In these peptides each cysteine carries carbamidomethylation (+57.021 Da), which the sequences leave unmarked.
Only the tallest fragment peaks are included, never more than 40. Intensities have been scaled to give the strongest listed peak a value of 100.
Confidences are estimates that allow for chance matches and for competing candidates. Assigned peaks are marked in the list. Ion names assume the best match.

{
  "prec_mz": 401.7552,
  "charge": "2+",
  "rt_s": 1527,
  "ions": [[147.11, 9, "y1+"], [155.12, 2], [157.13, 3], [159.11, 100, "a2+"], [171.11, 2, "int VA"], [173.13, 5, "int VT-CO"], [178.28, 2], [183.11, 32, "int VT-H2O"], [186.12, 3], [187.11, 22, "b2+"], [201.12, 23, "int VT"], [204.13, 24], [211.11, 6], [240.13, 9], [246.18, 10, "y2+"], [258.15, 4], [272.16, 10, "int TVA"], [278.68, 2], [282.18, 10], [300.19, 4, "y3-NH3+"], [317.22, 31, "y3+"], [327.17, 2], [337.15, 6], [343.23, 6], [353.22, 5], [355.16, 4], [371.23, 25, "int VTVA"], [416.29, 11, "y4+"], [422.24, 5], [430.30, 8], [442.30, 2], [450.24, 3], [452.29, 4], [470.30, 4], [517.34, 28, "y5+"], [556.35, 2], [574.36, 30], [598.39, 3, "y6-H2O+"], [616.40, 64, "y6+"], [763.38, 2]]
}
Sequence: SVVTVAVK
Confidence: 99%
Other contenders: none in contention
Modified residues: none
Precursor error: -0.2 ppm
Observed mass: 801.496 Da

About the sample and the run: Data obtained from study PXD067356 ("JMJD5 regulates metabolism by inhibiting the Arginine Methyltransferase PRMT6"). Species in the dataset: Homo sapiens and Mus musculus. Sample conditions: genotype: JMJD5 catalytically dead mutant. Proteins were cut into peptides with trypsin. Acquired on Orbitrap Fusion Lumos with HCD.